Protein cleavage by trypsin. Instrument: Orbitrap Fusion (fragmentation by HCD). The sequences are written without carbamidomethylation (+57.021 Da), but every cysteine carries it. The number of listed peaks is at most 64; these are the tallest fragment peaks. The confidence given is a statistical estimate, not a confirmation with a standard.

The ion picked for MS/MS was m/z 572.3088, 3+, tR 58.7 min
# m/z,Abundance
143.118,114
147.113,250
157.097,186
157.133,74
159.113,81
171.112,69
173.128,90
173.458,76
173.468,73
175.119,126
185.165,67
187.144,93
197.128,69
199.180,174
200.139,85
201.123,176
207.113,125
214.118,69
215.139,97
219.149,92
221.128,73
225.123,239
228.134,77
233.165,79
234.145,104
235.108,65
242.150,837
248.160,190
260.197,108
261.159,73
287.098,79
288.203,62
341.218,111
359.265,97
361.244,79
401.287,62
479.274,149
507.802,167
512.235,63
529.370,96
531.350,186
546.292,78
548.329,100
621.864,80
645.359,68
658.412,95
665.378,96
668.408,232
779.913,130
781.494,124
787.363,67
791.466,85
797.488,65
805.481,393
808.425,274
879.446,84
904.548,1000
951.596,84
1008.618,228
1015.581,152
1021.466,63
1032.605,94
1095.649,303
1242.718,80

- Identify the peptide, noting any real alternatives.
  VGGGDSFSGGLIHGLLTK
Probability correct: 0.99
Next best: none in contention

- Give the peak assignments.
  147.11 -> y1, 248.16 -> y2, 361.24 -> y3, 531.35 -> y5, 668.41 -> y6, 781.49 -> y7, 951.60 -> y9, 1008.62 -> y10, 1095.65 -> y11, 548.33 -> y11++, 1242.72 -> y12, 621.86 -> y12++, 665.38 -> y13++, 779.91 -> y16++, 808.43 -> y17++, 157.10 -> b2, 214.12 -> b3, 228.13 -> internal GGL, 287.10 -> internal GGGD, 341.22 -> internal GGLI

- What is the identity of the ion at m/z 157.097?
  At m/z 157.097: b2, corresponding to the first 2 residues (VG), charge 1+.

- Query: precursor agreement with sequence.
  The calculated m/z comes out at 572.3089, for an error of -0.2 ppm.

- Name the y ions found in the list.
  y1, y2, y3, y5, y6, y7, y9, y10, y11, y12, y13, y16 and y17.

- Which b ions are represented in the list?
  b2 and b3.